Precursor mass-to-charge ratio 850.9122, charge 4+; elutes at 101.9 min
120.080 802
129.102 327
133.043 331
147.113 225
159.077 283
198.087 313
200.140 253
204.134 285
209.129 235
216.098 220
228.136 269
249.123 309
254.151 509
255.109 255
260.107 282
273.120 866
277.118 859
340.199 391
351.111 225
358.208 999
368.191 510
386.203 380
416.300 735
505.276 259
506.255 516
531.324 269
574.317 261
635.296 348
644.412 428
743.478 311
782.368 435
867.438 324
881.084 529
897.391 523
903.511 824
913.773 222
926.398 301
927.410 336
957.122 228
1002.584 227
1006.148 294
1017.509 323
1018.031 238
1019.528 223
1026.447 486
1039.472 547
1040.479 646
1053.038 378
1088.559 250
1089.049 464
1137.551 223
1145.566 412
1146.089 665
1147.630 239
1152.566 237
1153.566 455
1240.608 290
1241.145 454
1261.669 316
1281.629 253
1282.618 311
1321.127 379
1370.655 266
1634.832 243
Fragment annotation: a5 (358.208), b4 (273.120), y7 (903.511), Imm-F (120.080), y3 (416.300), b5-H2O (368.191), y5 (644.412), y23++ (1145.566), b5 (386.203), y21++ (1053.038), Imm-C(cam) (133.043), y1-H2O (129.102), y17++ (867.438), y20++ (1017.509), y11 (1261.669), b3-H2O (198.087), y6 (743.478), y24++ (1240.608), b2 (159.077), y4 (531.324), int GGI (228.136), b4-H2O (255.109), y3-NH3++ (200.140), y22++ (1088.559), y16 (1634.832), y8 (1002.584), y1 (147.113), y26+++ (913.773), b3 (216.098)
Best candidate: GTGGIFEVC[+57.0215]W[+3.9949]NAAGDKVGASASDGSVC[+57.0215]VLDLRK
How sure: 85%
PTMs: carbamidomethylation on C9, oxidation to kynurenine on W10 and carbamidomethylation on C27; Elemental formula: C143H230N42O50S2; Precursor mass error: +0.3 ppm; Matched intensity: 47%; Bonds covered: 20 of 32; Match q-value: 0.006; From protein: F-box-like/WD repeat-containing protein TBL1XR1 (Tbl1xr1, Q8BHJ5); Species: Mus musculus

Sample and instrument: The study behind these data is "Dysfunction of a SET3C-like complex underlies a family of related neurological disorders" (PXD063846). Taxon: Mus musculus. Sample conditions: strain: Flp-In T-REx 293; material: cells; genotype: TBLR1 knockout; treatment: bait: wild-type TBLR1-mCherry. The peptides come from proteins digested with trypsin. MS/MS fragmentation: HCD.